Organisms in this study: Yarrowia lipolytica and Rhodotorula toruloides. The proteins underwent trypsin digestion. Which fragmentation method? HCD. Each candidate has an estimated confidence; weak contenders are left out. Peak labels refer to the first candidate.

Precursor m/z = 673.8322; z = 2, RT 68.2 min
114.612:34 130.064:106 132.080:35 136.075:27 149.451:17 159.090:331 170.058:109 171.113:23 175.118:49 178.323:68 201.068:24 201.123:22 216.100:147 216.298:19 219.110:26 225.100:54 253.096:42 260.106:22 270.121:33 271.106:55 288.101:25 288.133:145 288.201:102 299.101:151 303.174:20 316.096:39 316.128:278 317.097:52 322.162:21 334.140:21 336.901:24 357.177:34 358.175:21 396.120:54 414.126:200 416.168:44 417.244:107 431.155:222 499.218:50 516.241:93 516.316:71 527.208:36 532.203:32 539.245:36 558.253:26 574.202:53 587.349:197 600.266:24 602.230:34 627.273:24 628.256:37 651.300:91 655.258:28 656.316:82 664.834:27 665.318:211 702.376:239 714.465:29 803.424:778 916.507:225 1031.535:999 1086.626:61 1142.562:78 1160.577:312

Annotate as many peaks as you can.
y1 = 175.12 | y2 = 288.20 | y3 = 417.24 | y4 = 516.32 | y5 = 587.35 | y6 = 702.38 | y7 = 803.42 | y8 = 916.51 | y9 = 1031.54 | y10 = 1160.58 | b2 = 316.13 | b3 = 431.16 | y10-H2O = 1142.56 | b5-H2O = 627.27 | a2 = 288.13 | precursor-NH3++ = 665.32 | int. AV = 171.11 | immonium W = 159.09

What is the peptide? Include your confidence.
WEDITDAVELR
Conf.: confident

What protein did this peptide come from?
RING-type E3 ubiquitin transferase (FGENESH: predicted gene_14.171, A0A0K3CQK8, Rhodotorula toruloides), residues 1074 to 1084.